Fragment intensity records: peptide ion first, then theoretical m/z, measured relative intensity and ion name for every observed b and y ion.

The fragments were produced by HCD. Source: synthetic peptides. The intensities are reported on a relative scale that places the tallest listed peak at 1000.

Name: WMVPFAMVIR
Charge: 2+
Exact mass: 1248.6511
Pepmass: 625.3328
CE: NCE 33
|m/z|rel. int.|label|
|---:|---:|---:|
|175.119|30|y1|
|288.203|10|y2|
|318.127|520|b2|
|417.195|30|b3|
|417.239|130|y7++|
|466.773|20|y8++|
|518.312|30|y4|
|589.349|70|y5|
|736.417|70|y6|
|833.470|1000|y7|
|932.539|220|y8|
|1063.579|60|y9|
$$$$

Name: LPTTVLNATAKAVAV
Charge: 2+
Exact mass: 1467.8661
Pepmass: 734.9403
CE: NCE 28
|m/z|rel. int.|label|
|---:|---:|---:|
|118.086|40|y1|
|189.123|470|y2|
|211.144|260|b2|
|312.192|130|b3|
|413.239|110|b4|
|487.324|110|y5|
|512.308|560|b5|
|558.361|70|y6|
|591.348|1000|b12++|
|625.392|110|b6|
|640.882|550|b13++|
|659.409|90|y7|
|676.401|270|b14++|
|678.398|230|y14++|
|730.446|250|y8|
|739.435|120|b7|
|810.472|100|b8|
|844.489|390|y9|
|957.573|570|y10|
|982.557|100|b10|
|1056.641|120|y11|
|1157.689|120|y12|
|1181.689|200|b12|
|1258.737|210|y13|
|1280.757|120|b13|
$$$$

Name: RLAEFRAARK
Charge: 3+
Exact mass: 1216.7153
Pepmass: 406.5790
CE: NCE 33
|m/z|rel. int.|label|
|---:|---:|---:|
|147.113|100|y1|
|223.148|20|y4++|
|270.192|70|b2|
|303.214|20|y2|
|341.230|210|b3|
|374.251|60|y3|
|374.732|850|y6++|
|387.224|140|b6++|
|422.743|30|b7++|
|439.254|30|y7++|
|445.288|280|y4|
|458.262|110|b8++|
|470.272|1000|b4|
|474.772|130|y8++|
|531.314|230|y9++|
|536.312|70|b9++|
|617.341|110|b5|
$$$$

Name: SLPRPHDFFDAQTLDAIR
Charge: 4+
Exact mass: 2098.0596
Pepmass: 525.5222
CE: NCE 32
|m/z|rel. int.|label|
|---:|---:|---:|
|175.119|210|y1|
|201.123|260|b2|
|288.203|90|y2|
|294.179|20|y5++|
|298.176|90|b3|
|344.703|20|y6++|
|359.240|360|y3|
|402.212|90|b7++|
|454.277|60|b4|
|474.267|1000|y4|
|475.746|150|b8++|
|549.280|100|b9++|
|587.351|370|y5|
|606.793|710|b10++|
|642.312|250|b11++|
|688.399|470|y6|
|706.346|140|y12++|
|756.865|60|b13++|
|803.416|90|b7|
|816.457|30|y7|
|1283.617|30|b11|
$$$$

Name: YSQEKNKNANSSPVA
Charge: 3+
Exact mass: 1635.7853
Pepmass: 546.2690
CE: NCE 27
|m/z|rel. int.|label|
|---:|---:|---:|
|189.123|20|y2|
|251.103|20|b2|
|286.176|60|y3|
|379.161|10|b3|
|508.204|40|b4|
|589.283|20|b10++|
|632.799|70|b11++|
|636.299|10|b5|
|676.315|1000|b12++|
|724.842|100|b13++|
|774.376|370|b14++|
$$$$

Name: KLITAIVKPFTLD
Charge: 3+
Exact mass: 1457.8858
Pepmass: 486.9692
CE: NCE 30
|m/z|rel. int.|label|
|---:|---:|---:|
|134.045|1000|y1|
|242.186|110|b2|
|247.129|250|y2|
|355.270|230|b3|
|456.318|90|b4|
|527.355|590|b5|
|556.366|80|b10++|
|592.298|150|y5|
|606.889|160|b11++|
|640.439|440|b6|
|720.393|120|y6|
|739.508|450|b7|
|819.461|130|y7|
|867.603|90|b8|
$$$$

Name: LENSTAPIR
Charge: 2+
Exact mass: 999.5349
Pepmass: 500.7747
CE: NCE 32
|m/z|rel. int.|label|
|---:|---:|---:|
|175.119|90|y1|
|243.134|410|b2|
|288.203|10|y2|
|357.177|60|b3|
|385.256|280|y3|
|444.209|20|b4|
|456.293|270|y4|
|557.341|280|y5|
|644.373|300|y6|
|758.416|1000|y7|
|887.458|180|y8|
$$$$

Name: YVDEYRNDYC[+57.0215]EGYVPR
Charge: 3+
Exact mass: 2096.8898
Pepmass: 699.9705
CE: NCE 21
|m/z|rel. int.|label|
|---:|---:|---:|
|263.139|300|b2|
|272.172|90|y2|
|371.240|60|y3|
|378.166|60|b3|
|440.703|80|y7++|
|507.209|30|b4|
|522.234|20|y8++|
|528.225|40|b8++|
|534.303|50|y4|
|591.325|220|y5|
|609.757|40|b9++|
|689.772|60|b10++|
|714.820|50|y11++|
|720.367|160|y6|
|754.293|60|b11++|
|782.804|40|b12++|
|796.352|110|y12++|
|860.873|90|y13++|
|864.336|20|b13++|
|880.398|100|y7|
|913.870|10|b14++|
|918.386|1000|y14++|
|967.921|90|y15++|
|1043.462|10|y8|
|1055.443|30|b8|
|1218.506|40|b9|
$$$$

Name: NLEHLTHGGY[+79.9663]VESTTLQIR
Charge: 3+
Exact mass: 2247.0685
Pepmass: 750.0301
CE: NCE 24
|m/z|rel. int.|label|
|---:|---:|---:|
|175.119|80|y1|
|228.134|280|b2|
|288.203|60|y2|
|416.262|180|y3|
|480.238|50|b9++|
|529.346|260|y4|
|601.753|690|b10++|
|607.320|50|b5|
|630.393|300|y5|
|651.287|720|b11++|
|702.332|170|y12++|
|715.809|1000|b12++|
|731.441|250|y6|
|759.325|250|b13++|
|770.861|60|y13++|
|809.849|170|b14++|
|818.473|510|y7|
|821.385|200|y14++|
|877.927|160|y15++|
|946.457|490|y16++|
|947.516|540|y8|
|980.944|70|b17++|
|1010.978|360|y17++|
|1046.584|80|y9|
$$$$

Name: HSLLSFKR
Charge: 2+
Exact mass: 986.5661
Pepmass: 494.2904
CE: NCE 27
|m/z|rel. int.|label|
|---:|---:|---:|
|175.119|350|y1|
|225.098|670|b2|
|338.182|140|b3|
|425.761|80|y7++|
|451.266|80|b4|
|537.314|220|y4|
|650.398|460|y5|
|685.367|50|b6|
|763.482|790|y6|
|813.462|150|b7|
|850.515|1000|y7|
$$$$

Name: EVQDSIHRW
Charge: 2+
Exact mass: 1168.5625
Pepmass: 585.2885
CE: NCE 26
|m/z|rel. int.|label|
|---:|---:|---:|
|205.097|80|y1|
|229.118|290|b2|
|349.690|70|y5++|
|357.177|140|b3|
|361.198|570|y2|
|407.204|60|y6++|
|471.233|1000|y7++|
|472.204|80|b4|
|483.244|560|b8++|
|498.257|820|y3|
|520.767|370|y8++|
|559.236|80|b5|
|611.341|290|y4|
|672.320|40|b6|
|698.373|590|y5|
|809.379|180|b7|
|813.400|1000|y6|
|941.459|970|y7|
|965.480|90|b8|
$$$$

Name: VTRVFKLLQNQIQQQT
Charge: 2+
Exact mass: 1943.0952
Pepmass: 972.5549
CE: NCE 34
|m/z|rel. int.|label|
|---:|---:|---:|
|120.066|160|y1|
|201.123|110|b2|
|248.124|330|y2|
|357.224|620|b3|
|376.183|190|y3|
|456.293|300|b4|
|504.241|100|y4|
|543.345|160|b9++|
|600.367|310|b10++|
|603.361|810|b5|
|664.396|660|b11++|
|720.938|340|b12++|
|731.456|1000|b6|
|784.967|360|b13++|
|844.540|750|b7|
|848.996|270|b14++|
|913.026|90|b15++|
|957.624|810|b8|
|1085.683|780|b9|
|1199.726|460|b10|
|1327.784|670|b11|
|1440.869|430|b12|
|1568.927|490|b13|
|1696.986|100|b14|
$$$$